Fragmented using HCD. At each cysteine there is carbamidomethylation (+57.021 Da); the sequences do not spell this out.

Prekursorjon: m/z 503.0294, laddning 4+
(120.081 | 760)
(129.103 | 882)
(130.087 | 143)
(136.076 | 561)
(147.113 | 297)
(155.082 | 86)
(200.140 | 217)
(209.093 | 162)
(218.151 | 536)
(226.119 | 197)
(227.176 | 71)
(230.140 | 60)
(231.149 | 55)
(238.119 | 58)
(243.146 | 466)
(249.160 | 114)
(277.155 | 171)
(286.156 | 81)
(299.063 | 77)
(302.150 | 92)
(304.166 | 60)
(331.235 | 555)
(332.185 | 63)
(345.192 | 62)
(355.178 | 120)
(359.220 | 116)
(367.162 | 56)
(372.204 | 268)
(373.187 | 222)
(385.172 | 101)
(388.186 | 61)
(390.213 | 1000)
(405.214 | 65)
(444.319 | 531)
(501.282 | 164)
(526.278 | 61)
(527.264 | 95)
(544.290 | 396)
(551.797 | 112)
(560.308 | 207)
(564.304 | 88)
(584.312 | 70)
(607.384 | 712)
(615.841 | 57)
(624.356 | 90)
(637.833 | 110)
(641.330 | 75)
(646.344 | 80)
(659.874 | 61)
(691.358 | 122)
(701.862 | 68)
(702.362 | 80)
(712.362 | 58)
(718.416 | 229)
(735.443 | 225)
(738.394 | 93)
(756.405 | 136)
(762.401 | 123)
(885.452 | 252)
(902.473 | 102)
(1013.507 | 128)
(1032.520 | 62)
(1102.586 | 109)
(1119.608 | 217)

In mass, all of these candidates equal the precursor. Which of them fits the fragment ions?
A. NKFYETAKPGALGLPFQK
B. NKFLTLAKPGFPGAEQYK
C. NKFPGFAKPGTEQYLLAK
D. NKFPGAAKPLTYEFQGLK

C

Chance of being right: 99%
Fragment ions:
immonium F	120.081
y1-18	129.103
y1-17	130.087
immonium Y	136.076
y1	147.113
PG internal	155.082
y2-18	200.140
y2	218.151
b2-17	226.119
LL internal	227.176
b2	243.146
YL-28 internal	249.160
YL internal	277.155
FPG internal	302.150
y3	331.235
b3-18	372.204
b3-17	373.187
PGTE internal	385.172
b3	390.213
QYL internal	405.214
y4	444.319
PGFAK internal	501.282
b5-18	526.278
b5-17	527.264
b5	544.290
y10-17(2+)	551.797
y10(2+)	560.308
b11-18(2+)	564.304
y5	607.384
y11-17(2+)	615.841
y11(2+)	624.356
b12(2+)	637.833
y12(2+)	659.874
b6	691.358
b13(2+)	701.862
b13(2+) 13C	702.362
y6-17	718.416
y6	735.443
b7	762.401
y10-17	1102.586
y10	1119.608